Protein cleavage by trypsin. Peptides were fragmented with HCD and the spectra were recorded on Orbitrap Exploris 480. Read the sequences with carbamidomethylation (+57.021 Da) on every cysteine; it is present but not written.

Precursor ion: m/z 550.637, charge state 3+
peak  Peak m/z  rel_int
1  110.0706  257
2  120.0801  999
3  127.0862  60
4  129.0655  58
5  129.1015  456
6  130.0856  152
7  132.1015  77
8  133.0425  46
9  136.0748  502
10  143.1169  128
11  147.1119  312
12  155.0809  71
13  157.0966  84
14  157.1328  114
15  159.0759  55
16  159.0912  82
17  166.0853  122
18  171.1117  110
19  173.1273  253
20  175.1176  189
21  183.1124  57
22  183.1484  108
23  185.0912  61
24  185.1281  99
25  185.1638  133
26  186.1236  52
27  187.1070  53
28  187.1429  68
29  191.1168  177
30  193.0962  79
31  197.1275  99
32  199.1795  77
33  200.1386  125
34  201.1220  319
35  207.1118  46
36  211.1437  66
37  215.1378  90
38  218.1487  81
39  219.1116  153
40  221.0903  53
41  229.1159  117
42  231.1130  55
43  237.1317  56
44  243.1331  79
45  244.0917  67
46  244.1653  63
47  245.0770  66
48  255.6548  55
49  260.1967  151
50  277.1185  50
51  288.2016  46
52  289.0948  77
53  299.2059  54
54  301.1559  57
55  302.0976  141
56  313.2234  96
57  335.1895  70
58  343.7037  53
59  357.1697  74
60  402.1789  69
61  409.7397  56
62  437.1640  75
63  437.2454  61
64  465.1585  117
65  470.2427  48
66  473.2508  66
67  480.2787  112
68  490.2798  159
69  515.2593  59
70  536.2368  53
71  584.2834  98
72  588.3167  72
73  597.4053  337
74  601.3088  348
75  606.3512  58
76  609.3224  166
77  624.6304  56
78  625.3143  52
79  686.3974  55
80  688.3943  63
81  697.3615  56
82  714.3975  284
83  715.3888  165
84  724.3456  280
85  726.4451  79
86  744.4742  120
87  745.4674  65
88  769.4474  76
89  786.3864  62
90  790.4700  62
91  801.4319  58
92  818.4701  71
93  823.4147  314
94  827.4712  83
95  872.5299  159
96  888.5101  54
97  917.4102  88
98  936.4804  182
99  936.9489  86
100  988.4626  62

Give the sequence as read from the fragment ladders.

A precursor at m/z 550.637 with charge 3+ means a neutral mass of 1648.889 Da.

y ions, from the C-terminus, starting at water plus a proton (19.018):
y1 147.1119: +128.0941 = K
y2 260.1967: +113.0848 = L/I
y4 480.2787: +220.0820 = a gap that fits G + Y (order open)
y5 609.3224: +129.0437 = E
y6 724.3456: +115.0232 = D
y7 823.4147: +99.0691 = V
End of the y ladder to MH+: 826.48 = an unassigned stretch

Take a proton (1.007) as the start and read the b series from the N-terminus:
b2 200.1386: +199.1313 = a gap that fits A + K (order open)
b3 313.2234: +113.0848 = L/I
b4 473.2508: +160.0274 = C(+57.02)
b5 601.3088: +128.0580 = Q
b6 714.3975: +113.0887 = L/I
b7 827.4712: +113.0737 = L/I

Combined: [199.1313]LCQLLVDE[220.0820]LK. These steps give only the mass of each gap. Leu and Ile weigh the same, so both are written L.

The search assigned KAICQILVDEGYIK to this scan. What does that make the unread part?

Gap 199.1313 -> KA (199.132)
Gap 220.0820 -> GY (220.085)
Total: 1648.886 Da calculated, 1648.889 Da from the precursor.

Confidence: firm
Fragment assignments: 129.10 [y1-H2O], 130.09 [y1-NH3], 133.04 [Imm-C(cam)], 136.07 [Imm-Y], 147.11 [y1], 183.11 [b2-NH3], 200.14 [b2], 237.13 [b4++], 260.20 [y2], 301.16 [b5++], 302.10 [internal-DEG], 313.22 [b3], 402.18 [internal-ICQ], 465.16 [internal-DEGY], 473.25 [b4], 480.28 [y4], 515.26 [internal-ICQI], 584.28 [b5-NH3], 601.31 [b5], 609.32 [y5], 686.40 [a6], 697.36 [b6-NH3], 714.40 [b6], 724.35 [y6], 823.41 [y7], 827.47 [b7]